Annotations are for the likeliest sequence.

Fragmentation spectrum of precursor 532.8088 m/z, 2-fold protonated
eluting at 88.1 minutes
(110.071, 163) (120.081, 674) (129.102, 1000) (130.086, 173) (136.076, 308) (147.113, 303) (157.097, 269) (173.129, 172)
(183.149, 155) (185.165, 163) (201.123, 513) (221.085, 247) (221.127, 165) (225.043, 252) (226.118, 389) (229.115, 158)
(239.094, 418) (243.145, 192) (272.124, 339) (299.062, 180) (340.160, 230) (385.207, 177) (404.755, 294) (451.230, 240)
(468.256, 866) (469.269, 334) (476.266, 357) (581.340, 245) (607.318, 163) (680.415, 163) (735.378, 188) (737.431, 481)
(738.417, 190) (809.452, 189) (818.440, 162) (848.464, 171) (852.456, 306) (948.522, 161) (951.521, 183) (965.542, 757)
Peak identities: {"147.113": "y1", "951.521": "y8", "476.266": "b4", "129.102": "y1-18", "130.086": "y1-17", "183.149": "a2", "110.071": "imm H"}
Best candidate: LPQHLSEIK (75%); another sequence or form (25%)
Measured neutral mass: 1063.603 Da

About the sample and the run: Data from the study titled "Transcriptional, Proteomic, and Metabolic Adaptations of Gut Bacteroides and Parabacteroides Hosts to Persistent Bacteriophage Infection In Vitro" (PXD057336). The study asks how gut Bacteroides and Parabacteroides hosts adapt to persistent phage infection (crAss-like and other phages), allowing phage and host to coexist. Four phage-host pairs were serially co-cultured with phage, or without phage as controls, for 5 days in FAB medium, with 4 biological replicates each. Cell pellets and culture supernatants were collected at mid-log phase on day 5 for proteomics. Digestion enzyme: trypsin. Recorded with HCD fragmentation (instrument: Orbitrap Exploris 480).